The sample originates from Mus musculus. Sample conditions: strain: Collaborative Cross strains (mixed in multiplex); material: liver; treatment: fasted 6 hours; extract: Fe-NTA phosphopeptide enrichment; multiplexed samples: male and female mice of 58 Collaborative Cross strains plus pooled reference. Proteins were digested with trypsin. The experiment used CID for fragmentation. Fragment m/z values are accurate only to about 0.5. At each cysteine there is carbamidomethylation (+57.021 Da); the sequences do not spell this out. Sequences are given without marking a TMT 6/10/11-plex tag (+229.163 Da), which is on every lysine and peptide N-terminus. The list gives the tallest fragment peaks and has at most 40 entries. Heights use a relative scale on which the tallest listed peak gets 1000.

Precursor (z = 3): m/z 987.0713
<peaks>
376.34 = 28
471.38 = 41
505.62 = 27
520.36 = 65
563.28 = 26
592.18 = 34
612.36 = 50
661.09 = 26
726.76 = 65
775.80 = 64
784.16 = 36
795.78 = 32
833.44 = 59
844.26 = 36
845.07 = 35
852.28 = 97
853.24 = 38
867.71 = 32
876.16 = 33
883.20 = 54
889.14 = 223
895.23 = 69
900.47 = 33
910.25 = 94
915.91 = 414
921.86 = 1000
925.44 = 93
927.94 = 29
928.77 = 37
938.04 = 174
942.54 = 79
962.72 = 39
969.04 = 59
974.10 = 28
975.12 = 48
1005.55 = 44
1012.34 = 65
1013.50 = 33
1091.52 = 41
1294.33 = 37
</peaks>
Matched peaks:
y5: 852.28
b12-H3PO4^2: 925.44
b5^2: 520.36
y6: 1012.34
b9-H3PO4^2: 726.76
b9^2: 775.80
b10^2: 833.44
b7-H3PO4^2: 612.36
b13-H3PO4^2: 1005.55
b5-H3PO4^2: 471.38
y5 M+1: 853.24
y8: 1294.33
b10-H3PO4^2: 784.16
y3: 592.18
y6 M+1: 1013.50
b11-H3PO4^2: 867.71
Suggested sequence: KGS(ph)LDS(ph)DNDDS(ph)DCPYSEK
Assignment confidence: probable, 95%
Modified residues: phosphorylation on S3, phosphorylation on S6 and phosphorylation on S11
Theoretical neutral mass: 2958.1889 Da
Intensity explained: 24%
Bonds covered: 6 of 17
Source protein: Electrogenic sodium bicarbonate cotransporter 1 (Slc4a4, O88343)
Observed mass: 2958.192 Da